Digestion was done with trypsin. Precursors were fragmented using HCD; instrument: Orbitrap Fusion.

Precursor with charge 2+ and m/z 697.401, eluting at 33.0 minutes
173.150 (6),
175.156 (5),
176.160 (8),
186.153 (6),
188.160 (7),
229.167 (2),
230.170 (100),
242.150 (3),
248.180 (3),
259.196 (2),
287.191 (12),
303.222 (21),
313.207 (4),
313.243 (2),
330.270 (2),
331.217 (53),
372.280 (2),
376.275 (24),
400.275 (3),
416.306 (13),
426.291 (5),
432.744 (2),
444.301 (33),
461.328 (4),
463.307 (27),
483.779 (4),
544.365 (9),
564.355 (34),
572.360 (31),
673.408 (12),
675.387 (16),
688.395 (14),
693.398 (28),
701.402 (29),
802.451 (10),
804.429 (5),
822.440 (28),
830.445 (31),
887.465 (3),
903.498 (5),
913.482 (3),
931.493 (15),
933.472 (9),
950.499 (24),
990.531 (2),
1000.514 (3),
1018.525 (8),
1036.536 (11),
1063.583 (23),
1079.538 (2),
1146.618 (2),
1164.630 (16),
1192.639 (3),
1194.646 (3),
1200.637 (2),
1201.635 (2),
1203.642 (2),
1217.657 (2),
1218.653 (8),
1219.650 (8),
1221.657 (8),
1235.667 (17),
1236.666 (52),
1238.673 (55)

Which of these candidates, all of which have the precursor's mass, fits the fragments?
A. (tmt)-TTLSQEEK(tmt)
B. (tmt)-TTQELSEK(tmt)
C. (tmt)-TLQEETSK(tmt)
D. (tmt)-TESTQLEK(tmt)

Choice C ((tmt)-TLQEETSK(tmt)). Count the b and y ions that match: 4 for A, 5 for B, 14 for C and 4 for D.

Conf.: 99%
Interpreted peaks: 376.275 = y(1) | 463.307 = y(2) | 564.355 = y(3) | 693.398 = y(4) | 822.440 = y(5) | 950.499 = y(6) | 1063.583 = y(7) | 331.217 = b(1) | 444.301 = b(2) | 572.360 = b(3) | 701.402 = b(4) | 830.445 = b(5) | 931.493 = b(6) | 1018.525 = b(7) | 675.387 = y(4)-H2O | 804.429 = y(5)-H2O | 933.472 = y(6)-NH3 | 426.291 = b(2)-H2O | 913.482 = b(6)-H2O | 1000.514 = b(7)-H2O | 303.222 = a(1) | 416.306 = a(2) | 544.365 = a(3) | 673.408 = a(4) | 802.451 = a(5) | 903.498 = a(6) | 990.531 = a(7) | 688.395 = precursor-H2O²⁺ | 242.150 = internal LQ | 230.170 = tag ion